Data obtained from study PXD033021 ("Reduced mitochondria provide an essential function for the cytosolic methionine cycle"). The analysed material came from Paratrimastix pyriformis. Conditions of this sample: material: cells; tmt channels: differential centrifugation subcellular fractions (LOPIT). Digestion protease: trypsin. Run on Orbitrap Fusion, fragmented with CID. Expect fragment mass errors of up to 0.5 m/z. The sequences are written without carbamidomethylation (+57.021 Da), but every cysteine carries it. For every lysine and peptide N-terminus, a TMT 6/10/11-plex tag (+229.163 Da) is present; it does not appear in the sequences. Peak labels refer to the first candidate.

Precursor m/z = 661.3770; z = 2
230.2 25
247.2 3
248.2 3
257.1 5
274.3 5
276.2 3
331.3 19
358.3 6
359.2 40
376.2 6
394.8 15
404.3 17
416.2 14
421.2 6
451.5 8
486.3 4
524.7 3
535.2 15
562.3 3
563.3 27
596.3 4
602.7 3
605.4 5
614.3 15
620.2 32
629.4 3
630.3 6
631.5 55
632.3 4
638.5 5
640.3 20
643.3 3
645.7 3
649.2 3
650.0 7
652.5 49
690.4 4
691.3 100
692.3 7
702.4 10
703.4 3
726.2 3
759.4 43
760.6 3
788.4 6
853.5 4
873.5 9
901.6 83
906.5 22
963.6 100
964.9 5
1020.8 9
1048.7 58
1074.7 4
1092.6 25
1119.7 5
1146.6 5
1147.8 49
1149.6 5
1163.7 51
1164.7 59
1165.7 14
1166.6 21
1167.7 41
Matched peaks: y2 (274.3); y3 (421.2); y5 (631.5); y6 (702.4); y7 (759.4); y8 (906.5); y9 (963.6); b1 (359.2); b2 (416.2); b3 (563.3); b4 (620.2); b5 (691.3); b6 (788.4); b7 (901.6); b8 (1048.7); b9 (1147.8); y2-NH3 (257.1); y3-NH3 (404.3); a1 (331.3); a3 (535.2); a7 (873.5); a9 (1119.7); precursor-H2O²⁺ (652.5); b5 13C (692.3); y6 13C (703.4)
Match: EGFGAPLFVR - 99%
Molecular formula: C60[13C]4H97N14[15N]O15; Precursor error: +0.1 ppm; Bonds covered: 9 of 9; Protein: Cation-chloride cotransporter (PAPYR_11835, A0ABQ8U6Q1); Taxon: Paratrimastix pyriformis; Order not fixed by the main ion series: none